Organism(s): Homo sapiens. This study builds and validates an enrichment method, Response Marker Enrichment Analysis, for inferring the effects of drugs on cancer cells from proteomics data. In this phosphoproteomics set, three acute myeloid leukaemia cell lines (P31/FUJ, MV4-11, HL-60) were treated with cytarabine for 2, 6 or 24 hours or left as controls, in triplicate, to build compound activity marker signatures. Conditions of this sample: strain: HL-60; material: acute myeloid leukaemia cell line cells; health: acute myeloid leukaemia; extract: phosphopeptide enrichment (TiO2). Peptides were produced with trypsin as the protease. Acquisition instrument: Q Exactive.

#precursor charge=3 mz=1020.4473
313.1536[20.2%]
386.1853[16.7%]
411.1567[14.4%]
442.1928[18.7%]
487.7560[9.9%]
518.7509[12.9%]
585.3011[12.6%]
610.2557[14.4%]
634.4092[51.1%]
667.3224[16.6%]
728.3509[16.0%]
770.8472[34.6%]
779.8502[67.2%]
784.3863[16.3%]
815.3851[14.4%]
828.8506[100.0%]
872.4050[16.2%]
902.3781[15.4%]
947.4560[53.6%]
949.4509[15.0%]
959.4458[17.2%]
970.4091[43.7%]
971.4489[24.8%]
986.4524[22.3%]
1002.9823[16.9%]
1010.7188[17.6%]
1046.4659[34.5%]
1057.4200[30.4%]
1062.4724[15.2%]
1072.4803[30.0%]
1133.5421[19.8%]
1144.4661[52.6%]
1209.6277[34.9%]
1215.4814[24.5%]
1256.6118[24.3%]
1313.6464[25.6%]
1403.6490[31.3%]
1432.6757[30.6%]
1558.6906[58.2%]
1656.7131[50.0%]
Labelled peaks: 411.1567 -> y3 +S[Phospho]PK; 610.2557 -> y5 +AQ; 1057.4200 -> y10; 1144.4661 -> y11 +S; 1215.4814 -> y12 +A; 828.8506 -> y17^2+; 902.3781 -> y18^2+ +F; 386.1853 -> b3 +QAW; 784.3863 -> b7; 1072.4803 -> b9 +C[Carbamidomethyl]Q; 1256.6118 -> b11 +LA; 1403.6490 -> b12 +F; 728.3509 -> y7-H3PO4; 815.3851 -> y8-H3PO4; 872.4050 -> y9-H3PO4; 959.4458 -> y10-H3PO4; 1046.4659 -> y11-H3PO4; 1558.6906 -> y17-H3PO4; 779.8502 -> y17-H3PO4^2+; 313.1536 -> int. PGTG; 442.1928 -> int. PGTGE
Match: QAWMGPIC[Carbamidomethyl]QLAFPGTGEASSGSTDAQS[Phospho]PK
P(correct): 0.85
Mods: carbamidomethylation on C8 and phosphorylation on S27
Chemical formula: C127H196N35O47PS2
Calculated monoisotopic mass: 3058.3202 Da
Precursor error: -0.0 ppm
Bond coverage: 10 of 28
Source protein: Docking protein 3 (DOK3, Q7L591)
Location: 168-196
Organism: Homo sapiens
Observed mass: 3058.320 Da
Residues the ladder does not order: Q1-W3, M4-I7, C8-Q9, L10-A11, P13-E17, S20-D24, A25-Q26, S27-K29